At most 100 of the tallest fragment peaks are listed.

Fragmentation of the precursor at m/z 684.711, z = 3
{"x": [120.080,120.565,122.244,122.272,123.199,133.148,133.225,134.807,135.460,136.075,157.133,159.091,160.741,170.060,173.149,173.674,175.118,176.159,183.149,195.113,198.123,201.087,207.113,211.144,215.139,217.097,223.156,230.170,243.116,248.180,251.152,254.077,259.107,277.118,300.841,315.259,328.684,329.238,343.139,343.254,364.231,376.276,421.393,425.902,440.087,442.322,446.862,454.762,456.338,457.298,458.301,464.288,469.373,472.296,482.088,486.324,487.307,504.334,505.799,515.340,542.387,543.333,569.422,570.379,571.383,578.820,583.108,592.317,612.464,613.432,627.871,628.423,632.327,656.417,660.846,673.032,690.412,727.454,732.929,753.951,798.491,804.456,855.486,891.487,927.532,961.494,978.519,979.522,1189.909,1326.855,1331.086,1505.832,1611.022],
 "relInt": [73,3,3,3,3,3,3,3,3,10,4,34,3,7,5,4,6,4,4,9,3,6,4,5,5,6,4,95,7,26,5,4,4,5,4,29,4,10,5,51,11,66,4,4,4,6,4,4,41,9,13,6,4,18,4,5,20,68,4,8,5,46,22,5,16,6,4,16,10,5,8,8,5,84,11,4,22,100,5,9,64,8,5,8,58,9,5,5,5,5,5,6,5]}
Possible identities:
1. (+229.16)-LEALAAEFSSNWQK(+229.16) | high, 99%
Elemental formula: C88[13C]8H148N20[15N]2O27 | Calculated mass: 2051.1093 Da | Share of listed intensity explained: 67% | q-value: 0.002 | Measured neutral mass: 2051.111 Da | Stretches of unproven order: none
Annotation: b5 727.454, cleaved tag 230.170, b4 656.417, imm. F 120.080, y2 504.334, y1 376.276, b6 798.491, b7 927.532, b1 343.254, b3 543.333, imm. W 159.091, a1 315.259, y3 690.412, y2-NH3 487.307, b2 472.296, y6-NH3 961.494, y4 804.456, y5 891.487, a3 515.340, a4 628.423, internal EA 201.087, y6 iso1 979.522, internal EF 277.118, y6 978.519, y2-H2O 486.324, internal EF-H2O 259.107

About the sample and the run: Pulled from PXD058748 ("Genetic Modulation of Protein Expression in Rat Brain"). Sample source (organism): Rattus norvegicus. Experimental condition: material: whole brain. The digesting enzyme was trypsin. Acquisition details: instrument Orbitrap Fusion, fragmentation HCD.